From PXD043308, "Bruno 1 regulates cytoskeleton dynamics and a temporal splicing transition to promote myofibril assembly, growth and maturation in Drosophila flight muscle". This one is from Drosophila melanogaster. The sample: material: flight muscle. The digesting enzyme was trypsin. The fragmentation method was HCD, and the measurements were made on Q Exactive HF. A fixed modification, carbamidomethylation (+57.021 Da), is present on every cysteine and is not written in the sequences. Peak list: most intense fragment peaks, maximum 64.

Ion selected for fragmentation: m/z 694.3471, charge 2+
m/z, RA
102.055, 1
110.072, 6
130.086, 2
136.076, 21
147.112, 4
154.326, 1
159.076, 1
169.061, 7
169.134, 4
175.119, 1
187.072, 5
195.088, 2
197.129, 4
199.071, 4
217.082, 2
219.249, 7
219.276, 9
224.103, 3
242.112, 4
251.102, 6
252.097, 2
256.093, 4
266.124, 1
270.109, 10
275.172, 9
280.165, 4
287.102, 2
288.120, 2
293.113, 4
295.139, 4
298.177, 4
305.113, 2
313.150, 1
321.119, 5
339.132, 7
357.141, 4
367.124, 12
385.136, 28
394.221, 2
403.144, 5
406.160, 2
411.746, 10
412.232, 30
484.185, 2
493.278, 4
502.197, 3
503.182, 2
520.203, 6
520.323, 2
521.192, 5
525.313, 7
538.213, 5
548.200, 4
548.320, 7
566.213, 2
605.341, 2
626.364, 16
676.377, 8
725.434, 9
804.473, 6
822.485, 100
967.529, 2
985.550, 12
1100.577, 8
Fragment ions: y1+ at 147.112; y3+ at 275.172; y4+ at 412.232; y5+ at 525.313; y6+ at 626.364; y7+ at 725.434; y8+ at 822.485; y8++ at 411.746; y9+ at 985.550; y9++ at 493.278; y10+ at 1100.577; b2+ at 187.072; b3+ at 288.120; b4+ at 403.144; b5+ at 566.213; y1-NH3+ at 130.086; y4-H2O+ at 394.221; y8-H2O+ at 804.473; b2-H2O+ at 169.061; b3-H2O+ at 270.109; b4-H2O+ at 385.136; b5-H2O+ at 548.200; a1+ at 102.055; a2+ at 159.076; a5+ at 538.213; PV-CO internal at 169.134; HG internal at 195.088; PV internal at 197.129; TD-H2O internal at 199.071; TD internal at 217.082; HGA internal at 266.124; PVT-H2O internal at 280.165; PVT internal at 298.177; PVTIH internal at 548.320; PVTIHG internal at 605.341; imm. H at 110.072; imm. Y at 136.076
Possible identities:
1. EGTDYPVTIHGAK (confidence 99%)
Formula: C61H94N16O21
Calculated mass: 1386.6779 Da
Error: +1.2 ppm
Share of listed intensity explained: 76%
Backbone bonds with an ion: 10 of 12
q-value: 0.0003
Protein match: L-2-hydroxyglutarate dehydrogenase, mitochondrial (L2HGDH, Q9VJ28)
Residues: 221-233
Organism: Drosophila melanogaster
Neutral mass: 1386.680 Da